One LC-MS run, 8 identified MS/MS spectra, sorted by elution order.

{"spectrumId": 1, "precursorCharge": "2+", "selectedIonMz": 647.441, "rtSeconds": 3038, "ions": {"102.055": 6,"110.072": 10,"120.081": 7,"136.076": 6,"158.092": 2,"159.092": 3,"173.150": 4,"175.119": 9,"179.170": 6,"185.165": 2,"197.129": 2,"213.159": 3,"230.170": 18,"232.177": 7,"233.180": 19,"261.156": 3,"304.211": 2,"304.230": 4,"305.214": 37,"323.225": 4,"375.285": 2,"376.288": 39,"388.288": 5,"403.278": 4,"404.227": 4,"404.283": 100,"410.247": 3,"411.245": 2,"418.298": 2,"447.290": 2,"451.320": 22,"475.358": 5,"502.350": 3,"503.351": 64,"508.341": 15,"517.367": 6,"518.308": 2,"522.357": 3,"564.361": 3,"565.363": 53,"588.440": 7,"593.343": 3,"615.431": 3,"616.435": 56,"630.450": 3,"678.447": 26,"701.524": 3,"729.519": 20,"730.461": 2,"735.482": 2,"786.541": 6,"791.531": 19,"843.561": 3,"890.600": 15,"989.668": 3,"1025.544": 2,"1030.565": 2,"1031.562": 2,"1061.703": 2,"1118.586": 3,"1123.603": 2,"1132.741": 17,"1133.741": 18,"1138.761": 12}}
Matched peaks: 451.320 [y1 +K(+304.21)]; 508.341 [y2 +G]; 565.363 [y3 +G]; 678.447 [y4 +I]; 791.531 [y5 +L]; 890.600 [y6 +V]; 404.283 [b1 +(+304.21)-V]; 503.351 [b2 +V]; 616.435 [b3 +L]; 729.519 [b4 +I]; 786.541 [b5 +G]; 843.561 [b6 +G]; 376.288 [a1]; 475.358 [a2]; 588.440 [a3]; 701.524 [a4]; 185.165 [VL-CO internal]; 213.159 [VL internal]; 305.214 [cleaved tag]
Proposed sequence: (+304.21)-VVLIGGK(+304.21)
Match confidence: 0.99
Alternatives: none found
PTMs: a TMTpro tag on the N-terminus and a TMTpro tag on K7
Theoretical neutral mass: 1292.8677 Da
Source protein: Heterogeneous nuclear ribonucleoprotein K (HNRNPK, P61978)
Location: 192-198
Protein's organism: Homo sapiens

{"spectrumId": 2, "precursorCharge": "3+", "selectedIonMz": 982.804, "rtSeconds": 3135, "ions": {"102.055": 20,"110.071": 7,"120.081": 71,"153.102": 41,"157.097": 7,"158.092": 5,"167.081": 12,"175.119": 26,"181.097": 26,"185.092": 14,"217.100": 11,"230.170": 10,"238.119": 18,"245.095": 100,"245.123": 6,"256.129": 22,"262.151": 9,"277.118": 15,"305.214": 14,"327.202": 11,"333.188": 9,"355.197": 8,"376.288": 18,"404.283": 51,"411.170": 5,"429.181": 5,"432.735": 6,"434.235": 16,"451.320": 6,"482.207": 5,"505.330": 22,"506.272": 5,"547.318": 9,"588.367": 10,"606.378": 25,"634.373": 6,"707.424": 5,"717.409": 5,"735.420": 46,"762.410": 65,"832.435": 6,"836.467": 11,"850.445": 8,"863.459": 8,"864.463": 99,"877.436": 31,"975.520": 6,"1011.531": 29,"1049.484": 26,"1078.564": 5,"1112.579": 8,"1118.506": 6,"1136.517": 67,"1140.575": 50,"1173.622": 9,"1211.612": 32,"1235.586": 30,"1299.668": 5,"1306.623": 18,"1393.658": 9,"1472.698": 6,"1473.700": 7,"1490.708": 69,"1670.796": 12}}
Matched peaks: 175.119 [y1 +R]; 262.151 [y2 +S]; 333.188 [y3 +A]; 434.235 [y4 +T]; 547.318 [y5 +L]; 762.410 [y7 +SQ]; 877.436 [y8 +D]; 1049.484 [y10 +GD]; 1136.517 [y11 +S]; 1235.586 [y12 +V]; 1306.623 [y13 +A]; 1393.658 [y14 +S]; 1490.708 [y15 +P]; 404.283 [b1 +(+304.21)-V]; 505.330 [b2 +T]; 606.378 [b3 +T]; 735.420 [b4 +E]; 864.463 [b5 +E]; 1011.531 [b6 +F]; 1140.575 [b7 +E]; 1211.612 [b8 +A]; 158.092 [y1-NH3]; 245.123 [y2-NH3]; 1118.506 [y11-H2O]; 1472.698 [y15-H2O]; 1670.796 [y17-CH4SO]; 588.367 [b3-H2O]; 717.409 [b4-H2O]; 376.288 [a1]; 707.424 [a4]; 836.467 [a5]; 1112.579 [a7]; 157.097 [PS-CO internal]; 167.081 [PS-H2O internal]; 185.092 [PS internal]; 217.100 [PM(+15.99)-CO internal]; 238.119 [PSA-H2O internal]; 245.095 [PM(+15.99) internal]; 256.129 [PSA internal]; 277.118 [EF internal]; 355.197 [PSAV internal]; 429.181 [PM(+15.99)PS internal]; 102.055 [imm E]; 120.081 [imm F]; 305.214 [cleaved tag]; 1473.700 [y15-H2O isotope]
Proposed sequence: (+304.21)-VTTEEFEAPM(+15.99)PSAVSGDDSQLTASR picked at isotope +1
Match confidence: 0.99
Alternatives: none found
PTMs: a TMTpro tag on the N-terminus and oxidation on M10
Theoretical neutral mass: 2944.3933 Da
Source protein: Biorientation of chromosomes in cell division protein 1-like 1 (BOD1L1, Q8NFC6)
Location: 2110-2134
Protein's organism: Homo sapiens

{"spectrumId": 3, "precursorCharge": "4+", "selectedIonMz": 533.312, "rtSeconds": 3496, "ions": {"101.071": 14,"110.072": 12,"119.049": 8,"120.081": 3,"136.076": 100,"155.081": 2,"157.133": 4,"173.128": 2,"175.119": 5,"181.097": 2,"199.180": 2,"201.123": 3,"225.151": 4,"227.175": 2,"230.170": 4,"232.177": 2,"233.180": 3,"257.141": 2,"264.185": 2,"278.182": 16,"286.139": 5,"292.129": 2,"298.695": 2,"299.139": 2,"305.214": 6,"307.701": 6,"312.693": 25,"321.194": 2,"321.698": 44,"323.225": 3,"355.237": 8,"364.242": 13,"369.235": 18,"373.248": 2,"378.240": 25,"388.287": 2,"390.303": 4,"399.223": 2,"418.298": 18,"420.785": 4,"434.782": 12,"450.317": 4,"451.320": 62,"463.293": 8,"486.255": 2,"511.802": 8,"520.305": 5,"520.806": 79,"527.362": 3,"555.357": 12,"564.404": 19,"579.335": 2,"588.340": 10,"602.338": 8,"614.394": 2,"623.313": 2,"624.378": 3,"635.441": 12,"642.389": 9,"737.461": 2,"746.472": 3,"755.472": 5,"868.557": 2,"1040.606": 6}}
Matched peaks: 451.320 [y1 +K(+304.21)]; 564.404 [y2 +I]; 635.441 [y3 +A]; 418.298 [b1 +(+304.21)-L]; 555.357 [b2 +H]; 278.182 [b2 2+]; 642.389 [b3 +S]; 321.698 [b3 2+]; 755.472 [b4 +L]; 378.240 [b4 2+]; 868.557 [b5 +L]; 434.782 [b5 2+]; 463.293 [b6 2+ +G]; 1040.606 [b7 +D]; 520.806 [b7 2+]; 602.338 [b8 2+ +Y]; 746.472 [y4-NH3]; 624.378 [b3-H2O]; 312.693 [b3-H2O 2+]; 737.461 [b4-H2O]; 369.235 [b4-H2O 2+]; 511.802 [b7-H2O 2+]; 390.303 [a1]; 527.362 [a2]; 614.394 [a3]; 173.128 [SL-CO internal]; 199.180 [LL-CO internal]; 201.123 [SL internal]; 227.175 [LL internal]; 286.139 [LGD internal]; 292.129 [YQ internal]; 399.223 [LLGD internal]; 101.071 [imm Q]; 110.072 [imm H]; 136.076 [imm Y]; 305.214 [cleaved tag]
Proposed sequence: (+304.21)-LHSLLGDYYQAIK(+304.21) picked at isotope +1
Match confidence: 0.99
Alternatives: none found
PTMs: a TMTpro tag on the N-terminus and a TMTpro tag on K13
Theoretical neutral mass: 2128.2178 Da
Source protein: Eukaryotic translation initiation factor 3 subunit L (EIF3L, Q9Y262)
Location: 280-292
Protein's organism: Homo sapiens

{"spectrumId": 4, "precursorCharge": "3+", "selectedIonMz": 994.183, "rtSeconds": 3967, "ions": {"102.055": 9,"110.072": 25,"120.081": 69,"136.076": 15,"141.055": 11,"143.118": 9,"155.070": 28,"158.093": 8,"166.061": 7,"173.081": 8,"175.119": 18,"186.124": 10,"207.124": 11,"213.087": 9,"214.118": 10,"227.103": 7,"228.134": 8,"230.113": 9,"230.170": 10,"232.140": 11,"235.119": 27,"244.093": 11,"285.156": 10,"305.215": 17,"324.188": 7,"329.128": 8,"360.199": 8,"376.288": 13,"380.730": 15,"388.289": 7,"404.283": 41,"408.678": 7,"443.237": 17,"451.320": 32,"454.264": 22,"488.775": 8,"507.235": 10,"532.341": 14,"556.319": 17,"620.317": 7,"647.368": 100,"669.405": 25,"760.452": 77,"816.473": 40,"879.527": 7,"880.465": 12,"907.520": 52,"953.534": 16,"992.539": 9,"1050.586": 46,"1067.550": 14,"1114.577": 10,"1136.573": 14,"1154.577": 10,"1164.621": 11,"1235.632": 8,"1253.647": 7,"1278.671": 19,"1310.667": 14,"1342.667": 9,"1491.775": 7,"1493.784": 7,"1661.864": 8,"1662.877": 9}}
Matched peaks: 175.119 [y1 +R]; 232.140 [y2 +G]; 360.199 [y3 +Q]; 507.235 [y4 +M(+15.99)]; 620.317 [y5 +I]; 880.465 [y7 +FL]; 1114.577 [y9 +PH]; 1342.667 [y11 +NN]; 404.283 [b1 +(+304.21)-V]; 532.341 [b2 +Q]; 647.368 [b3 +D]; 760.452 [b4 +L]; 907.520 [b5 +F]; 1067.550 [b6 +C(+57.02)]; 1154.577 [b7 +S]; 1253.647 [b8 +V]; 1310.667 [b9 +G]; 158.093 [y1-NH3]; 443.237 [y4-CH4SO]; 556.319 [y5-CH4SO]; 669.405 [y6-CH4SO]; 816.473 [y7-CH4SO]; 953.534 [y8-CH4SO]; 1050.586 [y9-CH4SO]; 1164.621 [y10-CH4SO]; 1278.671 [y11-CH4SO]; 1491.775 [y13-CH4SO]; 1136.573 [b7-H2O]; 1235.632 [b8-H2O]; 376.288 [a1]; 879.527 [a5]; 186.124 [NV-CO internal]; 207.124 [PH-CO internal]; 214.118 [NV internal]; 228.134 [LN internal]; 235.119 [PH internal]; 244.093 [QD internal]; 285.156 [GLN internal]; 110.072 [imm H]; 120.081 [imm F]; 305.215 [cleaved tag]
Proposed sequence: (+304.21)-VQDLFC(+57.02)SVGLNVNNPHFLIM(+15.99)QGR picked at isotope +2
Match confidence: 0.99
Alternatives: none found
PTMs: a TMTpro tag on the N-terminus, carbamidomethylation on C6 and oxidation on M20
Theoretical neutral mass: 2977.5227 Da
Source protein: Structural maintenance of chromosomes protein 2 (SMC2, O95347)
Location: 127-149
Protein's organism: Homo sapiens

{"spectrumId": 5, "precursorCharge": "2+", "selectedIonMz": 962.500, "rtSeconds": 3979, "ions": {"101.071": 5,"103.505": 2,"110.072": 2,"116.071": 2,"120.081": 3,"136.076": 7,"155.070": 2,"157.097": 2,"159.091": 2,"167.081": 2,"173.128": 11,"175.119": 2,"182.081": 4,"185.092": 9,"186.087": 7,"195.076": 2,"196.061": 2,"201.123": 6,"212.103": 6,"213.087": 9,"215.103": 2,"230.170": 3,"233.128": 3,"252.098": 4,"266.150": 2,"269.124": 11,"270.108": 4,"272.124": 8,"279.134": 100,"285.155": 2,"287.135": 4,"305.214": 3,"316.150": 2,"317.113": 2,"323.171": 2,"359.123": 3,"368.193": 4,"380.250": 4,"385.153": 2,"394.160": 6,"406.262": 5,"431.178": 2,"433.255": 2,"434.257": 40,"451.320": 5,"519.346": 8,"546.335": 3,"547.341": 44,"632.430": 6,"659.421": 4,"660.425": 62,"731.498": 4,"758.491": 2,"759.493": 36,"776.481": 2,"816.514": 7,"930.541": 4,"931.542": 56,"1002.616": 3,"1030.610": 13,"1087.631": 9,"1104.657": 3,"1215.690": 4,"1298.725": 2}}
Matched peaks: 182.081 [y1 +Y]; 279.134 [y2 +P]; 394.160 [y3 +D]; 434.257 [b1 +(+304.21)-E]; 547.341 [b2 +I]; 660.425 [b3 +L]; 759.493 [b4 +V]; 816.514 [b5 +G]; 931.542 [b6 +D]; 1030.610 [b7 +V]; 1087.631 [b8 +G]; 1215.690 [b9 +Q]; 1298.725 [b10-H2O]; 406.262 [a1]; 519.346 [a2]; 632.430 [a3]; 731.498 [a4]; 1002.616 [a7]; 157.097 [VG internal]; 173.128 [TV-CO internal]; 185.092 [DP-CO internal]; 186.087 [GQ internal]; 201.123 [TV internal]; 213.087 [DP internal]; 215.103 [DV internal]; 269.124 [GQT-H2O internal]; 272.124 [VGD internal]; 285.155 [VGQ internal]; 287.135 [GQT internal]; 316.150 [TVD internal]; 431.178 [TVDD internal]; 101.071 [imm Q]; 136.076 [imm Y]; 305.214 [cleaved tag]
Proposed sequence: (+304.21)-EILVGDVGQTVDDPY
Match confidence: 0.99
Alternatives: none found
PTMs: a TMTpro tag on the N-terminus
Theoretical neutral mass: 1922.9798 Da
Source protein: Cofilin-1 (CFL1, P23528)
Location: 54-68
Protein's organism: Homo sapiens

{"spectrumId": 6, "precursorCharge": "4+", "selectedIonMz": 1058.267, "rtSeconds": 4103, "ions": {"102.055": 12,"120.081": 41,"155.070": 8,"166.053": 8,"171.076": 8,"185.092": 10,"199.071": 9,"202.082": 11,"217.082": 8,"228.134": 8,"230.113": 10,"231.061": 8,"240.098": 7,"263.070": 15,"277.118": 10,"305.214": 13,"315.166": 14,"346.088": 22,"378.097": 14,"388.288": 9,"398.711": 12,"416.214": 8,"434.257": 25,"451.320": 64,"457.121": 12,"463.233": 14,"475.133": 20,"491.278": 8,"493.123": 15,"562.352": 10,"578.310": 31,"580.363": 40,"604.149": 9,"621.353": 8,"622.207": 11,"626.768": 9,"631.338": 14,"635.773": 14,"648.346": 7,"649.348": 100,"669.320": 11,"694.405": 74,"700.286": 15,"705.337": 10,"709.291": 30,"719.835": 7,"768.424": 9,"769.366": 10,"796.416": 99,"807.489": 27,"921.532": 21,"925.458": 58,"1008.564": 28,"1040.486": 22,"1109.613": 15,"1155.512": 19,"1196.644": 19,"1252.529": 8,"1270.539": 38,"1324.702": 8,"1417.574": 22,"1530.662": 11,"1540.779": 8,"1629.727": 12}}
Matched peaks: 451.320 [y1 +K(+304.21)]; 580.363 [y2 +E]; 694.405 [y3 +N]; 807.489 [y4 +L]; 921.532 [y5 +N]; 1008.564 [y6 +S]; 1109.613 [y7 +T]; 1196.644 [y8 +S]; 1324.702 [y9 +Q]; 1540.779 [y11 +SE]; 434.257 [b1 +(+304.21)-E]; 491.278 [b2 +G]; 578.310 [b3 +S]; 649.348 [b4 +A]; 796.416 [b5 +F]; 925.458 [b6 +E]; 1040.486 [b7 +D]; 1155.512 [b8 +D]; 1270.539 [b9 +D]; 1417.574 [b10 +M(+15.99)]; 1530.662 [b11 +L]; 1629.727 [b12 +V]; 562.352 [y2-H2O]; 631.338 [b4-H2O]; 1252.529 [b9-H2O]; 621.353 [a4]; 768.424 [a5]; 199.071 [ES-H2O internal]; 202.082 [SN internal]; 217.082 [ES internal]; 228.134 [NL internal]; 231.061 [DD internal]; 263.070 [DM(+15.99) internal]; 277.118 [FE internal]; 315.166 [SNL internal]; 346.088 [DDD internal]; 378.097 [DDM(+15.99) internal]; 416.214 [TSNL internal]; 475.133 [EDDD internal]; 493.123 [DDDM(+15.99) internal]; 102.055 [imm E]; 120.081 [imm F]; 305.214 [cleaved tag]
Proposed sequence: (+304.21)-EGSAFEDDDM(+15.99)LVSTTTSNLLLESEQSTSNLNEK(+304.21) picked at isotope +1
Match confidence: 0.98
Alternatives: none found
PTMs: a TMTpro tag on the N-terminus, oxidation on M10 and a TMTpro tag on K33
Theoretical neutral mass: 4228.0350 Da
Source protein: Double-strand-break repair protein rad21 homolog (RAD21, O60216)
Location: 173-205
Protein's organism: Homo sapiens

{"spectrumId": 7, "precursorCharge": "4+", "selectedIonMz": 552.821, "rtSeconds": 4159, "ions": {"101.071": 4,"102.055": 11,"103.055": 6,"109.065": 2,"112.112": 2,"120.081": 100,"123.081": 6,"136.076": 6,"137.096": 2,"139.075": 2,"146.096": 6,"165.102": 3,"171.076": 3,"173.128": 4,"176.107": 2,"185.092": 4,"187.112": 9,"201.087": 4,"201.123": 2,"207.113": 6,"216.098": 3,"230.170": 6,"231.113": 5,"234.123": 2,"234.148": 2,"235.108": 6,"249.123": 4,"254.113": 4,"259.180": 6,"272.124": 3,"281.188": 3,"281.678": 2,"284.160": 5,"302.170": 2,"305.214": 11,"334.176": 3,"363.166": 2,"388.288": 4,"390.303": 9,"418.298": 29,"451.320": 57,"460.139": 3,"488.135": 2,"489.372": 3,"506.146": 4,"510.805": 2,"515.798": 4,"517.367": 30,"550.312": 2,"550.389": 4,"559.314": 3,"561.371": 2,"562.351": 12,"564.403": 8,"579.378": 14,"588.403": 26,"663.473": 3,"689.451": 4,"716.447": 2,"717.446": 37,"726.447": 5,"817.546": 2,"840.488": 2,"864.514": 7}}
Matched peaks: 451.320 [y1 +K(+304.21)]; 579.378 [y2 +Q]; 726.447 [y3 +F]; 840.488 [y4 +N]; 418.298 [b1 +(+304.21)-L]; 517.367 [b2 +V]; 588.403 [b3 +A]; 717.446 [b4 +E]; 864.514 [b5 +F]; 561.371 [y2-H2O]; 562.351 [y2-NH3]; 281.678 [y2-NH3 2+]; 390.303 [a1]; 489.372 [a2]; 689.451 [a4]; 173.128 [SL-CO internal]; 201.087 [AE internal]; 201.123 [SL internal]; 216.098 [TN internal]; 231.113 [FT-H2O internal]; 249.123 [FT internal]; 284.160 [TSL-H2O internal]; 302.170 [TSL internal]; 363.166 [TNF internal]; 101.071 [imm Q]; 102.055 [imm E]; 120.081 [imm F]; 305.214 [cleaved tag]
Proposed sequence: (+304.21)-LVAEFTTSLTNFQK(+304.21) picked at isotope +1
Match confidence: 0.99
Alternatives: none found
PTMs: a TMTpro tag on the N-terminus and a TMTpro tag on K14
Theoretical neutral mass: 2206.2495 Da
Source protein: Syntaxin-7 (STX7, O15400)
Location: 93-106
Protein's organism: Homo sapiens

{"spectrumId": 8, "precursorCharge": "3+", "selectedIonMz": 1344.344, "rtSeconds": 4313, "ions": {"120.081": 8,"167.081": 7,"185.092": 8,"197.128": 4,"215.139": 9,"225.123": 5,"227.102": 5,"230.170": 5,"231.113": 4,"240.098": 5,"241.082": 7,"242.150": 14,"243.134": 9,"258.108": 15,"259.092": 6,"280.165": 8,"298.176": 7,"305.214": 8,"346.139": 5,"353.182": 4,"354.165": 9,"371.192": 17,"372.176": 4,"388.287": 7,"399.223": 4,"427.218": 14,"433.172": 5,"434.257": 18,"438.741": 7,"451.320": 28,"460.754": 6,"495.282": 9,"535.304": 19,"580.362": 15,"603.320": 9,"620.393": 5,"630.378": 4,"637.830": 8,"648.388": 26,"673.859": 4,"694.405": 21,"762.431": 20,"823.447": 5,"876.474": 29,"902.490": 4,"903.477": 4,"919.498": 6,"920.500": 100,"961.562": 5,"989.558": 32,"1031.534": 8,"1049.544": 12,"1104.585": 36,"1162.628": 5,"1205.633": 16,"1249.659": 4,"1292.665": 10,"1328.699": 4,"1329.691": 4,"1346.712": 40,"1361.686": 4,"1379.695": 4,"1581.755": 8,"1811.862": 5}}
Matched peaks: 451.320 [y1 +K(+304.21)]; 580.362 [y2 +E]; 694.405 [y3 +N]; 823.447 [y4 +E]; 920.500 [y5 +P]; 460.754 [y5 2+]; 1049.544 [y6 +E]; 1162.628 [y7 +L]; 1249.659 [y8 +S]; 1346.712 [y9 +P]; 673.859 [y9 2+]; 434.257 [b1 +(+304.21)-E]; 535.304 [b2 +T]; 648.388 [b3 +I]; 762.431 [b4 +N]; 876.474 [b5 +N]; 989.558 [b6 +L]; 1104.585 [b7 +D]; 1205.633 [b8 +T]; 1292.665 [b9 +S]; 1379.695 [b10 +S]; 1581.755 [b12 +SD]; 902.490 [y5-H2O]; 903.477 [y5-NH3]; 1031.534 [y6-H2O]; 1328.699 [y9-H2O]; 1329.691 [y9-NH3]; 630.378 [b3-H2O]; 1361.686 [b10-H2O]; 1811.862 [b14-H2O]; 620.393 [a3]; 961.562 [a6]; 167.081 [PS-H2O internal]; 185.092 [PS internal]; 197.128 [TI-H2O internal]; 215.139 [TI internal]; 225.123 [EI-H2O internal]; 227.102 [EP internal]; 240.098 [QE-H2O internal]; 241.082 [EE-H2O internal]; 242.150 [LQ internal]; 243.134 [EI internal]; 258.108 [QE internal]; 259.092 [EE internal]; 280.165 [PSL-H2O internal]; 298.176 [PSL internal]; 353.182 [LQE-H2O internal]; 354.165 [EIE-H2O internal]; 371.192 [LQE internal]; 372.176 [EIE internal]; 427.218 [EPSL internal]; 120.081 [imm F]; 305.214 [cleaved tag]
Proposed sequence: (+304.21)-ETINNLDTSSSDFTILQEIEEPSLEPENEK(+304.21) picked at isotope +1
Match confidence: 0.99
Alternatives: none found
PTMs: a TMTpro tag on the N-terminus and a TMTpro tag on K30
Theoretical neutral mass: 4029.0087 Da
Source protein: Scaffold attachment factor B1 (SAFB, Q15424)
Location: 187-216
Protein's organism: Homo sapiens

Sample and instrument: The sample under study is from Homo sapiens. Time-resolved IMPRINTS-CETSA was used to profile changes in protein thermal stability and abundance in HEK293 cells treated with urolithin. Cells from three biological replicates treated with DMSO or urolithin for 30 min, 2 h, 6 h and 12 h were heated and multiplexed with TMT16 labels, and each multiplex was fractionated before LC-MS. Recorded for this sample: strain: HEK293; material: cells; fraction: 2. enzyme=trypsin. Setup: Q Exactive, HCD.